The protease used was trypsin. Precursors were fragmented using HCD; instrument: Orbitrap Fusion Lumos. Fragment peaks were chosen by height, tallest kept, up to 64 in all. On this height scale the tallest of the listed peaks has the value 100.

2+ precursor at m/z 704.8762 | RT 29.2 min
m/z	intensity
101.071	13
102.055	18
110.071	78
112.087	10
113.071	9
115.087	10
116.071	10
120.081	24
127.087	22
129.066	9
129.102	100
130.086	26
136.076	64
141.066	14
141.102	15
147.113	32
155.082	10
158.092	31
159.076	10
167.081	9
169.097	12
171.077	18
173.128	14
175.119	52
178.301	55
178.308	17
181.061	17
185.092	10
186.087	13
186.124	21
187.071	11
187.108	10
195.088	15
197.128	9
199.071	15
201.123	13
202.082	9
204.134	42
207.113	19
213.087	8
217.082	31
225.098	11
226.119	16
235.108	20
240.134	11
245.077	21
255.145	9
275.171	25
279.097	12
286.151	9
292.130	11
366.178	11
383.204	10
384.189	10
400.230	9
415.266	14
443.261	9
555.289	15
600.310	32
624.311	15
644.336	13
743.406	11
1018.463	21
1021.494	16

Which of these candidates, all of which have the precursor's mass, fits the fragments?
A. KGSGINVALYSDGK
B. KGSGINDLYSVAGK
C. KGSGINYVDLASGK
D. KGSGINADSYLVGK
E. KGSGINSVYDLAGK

E = KGSGINSVYDLAGK. Matched b and y ions: 4 for A, 5 for B, 4 for C, 4 for D and 8 for E.

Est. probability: 99%
Marked peaks: y_1-H2O 129.10, y_1-NH3 130.09, imm Y 136.08, y_1 147.11, b_2-NH3 169.10, b_2 186.12, y_2-NH3 187.11, int GSG 202.08, y_2 204.13, b_3-H2O 255.15, y_3 275.17, a_5 415.27, b_5 443.26, b_7 644.34, b_8 743.41, b_10 1021.49